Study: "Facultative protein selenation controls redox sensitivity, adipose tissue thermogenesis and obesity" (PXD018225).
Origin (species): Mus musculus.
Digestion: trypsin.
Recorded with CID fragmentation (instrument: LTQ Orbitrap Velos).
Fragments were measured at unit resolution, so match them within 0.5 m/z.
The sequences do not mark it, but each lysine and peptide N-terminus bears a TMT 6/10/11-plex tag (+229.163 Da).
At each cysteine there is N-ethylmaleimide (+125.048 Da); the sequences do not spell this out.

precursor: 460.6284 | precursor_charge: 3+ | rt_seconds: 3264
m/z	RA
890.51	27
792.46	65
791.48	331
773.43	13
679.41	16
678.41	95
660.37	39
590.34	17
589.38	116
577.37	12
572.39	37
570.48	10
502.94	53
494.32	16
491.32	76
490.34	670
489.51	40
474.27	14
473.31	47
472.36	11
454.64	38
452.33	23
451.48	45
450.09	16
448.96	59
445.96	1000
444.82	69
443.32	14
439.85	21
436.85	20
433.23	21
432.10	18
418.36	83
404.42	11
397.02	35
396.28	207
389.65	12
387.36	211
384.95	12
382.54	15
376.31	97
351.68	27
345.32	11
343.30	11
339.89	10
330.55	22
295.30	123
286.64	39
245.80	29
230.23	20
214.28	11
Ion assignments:
* 295.30 = b3 2+
* 376.31 = y1
* 387.36 = y6-H2O 2+
* 396.28 = y6 2+
* 436.85 = y7-H2O 2+
* 445.96 = y7 2+
* 489.51 = y2
* 490.34 = b2
* 491.32 = b2 13C
* 502.94 = b8 2+
* 589.38 = b3
* 590.34 = b3 13C
* 791.48 = y6
* 792.46 = y6 13C
* 890.51 = y7
First choice: LFVTSGGLK (prob. 85%); else ALYTLVNK (prob. 10%)
The evidence is split between these peptides.
Molecular formula: C59[13C]8H112N12[15N]2O16 | Precursor error: +3.2 ppm | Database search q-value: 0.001 | Protein: Sperm-associated antigen 6 (Spag6, Q9JLI7) | Protein positions: 449-457 | Species: Mus musculus | Neutral mass: 1378.863 Da